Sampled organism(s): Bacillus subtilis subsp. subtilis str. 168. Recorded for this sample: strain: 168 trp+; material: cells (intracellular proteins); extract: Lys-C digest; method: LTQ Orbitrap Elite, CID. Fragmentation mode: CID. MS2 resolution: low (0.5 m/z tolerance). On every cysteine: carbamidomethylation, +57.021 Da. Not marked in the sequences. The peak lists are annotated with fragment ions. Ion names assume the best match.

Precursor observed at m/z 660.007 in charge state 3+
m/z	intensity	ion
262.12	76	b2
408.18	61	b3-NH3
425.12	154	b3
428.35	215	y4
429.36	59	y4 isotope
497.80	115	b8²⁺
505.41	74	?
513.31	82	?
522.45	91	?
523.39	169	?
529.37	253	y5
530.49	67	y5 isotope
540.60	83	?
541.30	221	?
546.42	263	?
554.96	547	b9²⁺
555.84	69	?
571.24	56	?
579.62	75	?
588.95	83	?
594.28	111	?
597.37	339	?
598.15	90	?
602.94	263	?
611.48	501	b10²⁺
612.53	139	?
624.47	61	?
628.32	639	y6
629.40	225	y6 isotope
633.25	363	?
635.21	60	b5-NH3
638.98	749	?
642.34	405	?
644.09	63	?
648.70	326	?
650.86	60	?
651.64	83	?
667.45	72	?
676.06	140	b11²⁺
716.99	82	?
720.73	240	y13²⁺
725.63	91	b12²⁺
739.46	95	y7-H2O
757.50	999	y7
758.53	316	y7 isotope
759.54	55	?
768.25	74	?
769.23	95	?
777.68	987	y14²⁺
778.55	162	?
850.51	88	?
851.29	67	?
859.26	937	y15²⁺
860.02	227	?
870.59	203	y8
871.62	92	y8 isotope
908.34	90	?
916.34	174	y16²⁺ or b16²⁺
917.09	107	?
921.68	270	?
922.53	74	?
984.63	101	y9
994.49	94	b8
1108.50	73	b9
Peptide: M(ox)NYNIRGENIEVTPALK (prob. 99%)
Mods: oxidation on M1; Calculated mass: 1976.9990 Da; Explained intensity: 57%; Bonds covered: 9 of 16; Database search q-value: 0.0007; Source protein: Ribosome hibernation promotion factor (yvyD, P28368); Organism: Bacillus subtilis; Neutral mass: 1976.999 Da; Residues whose order the peaks leave open: M1-N2, I5-E8, P14-K17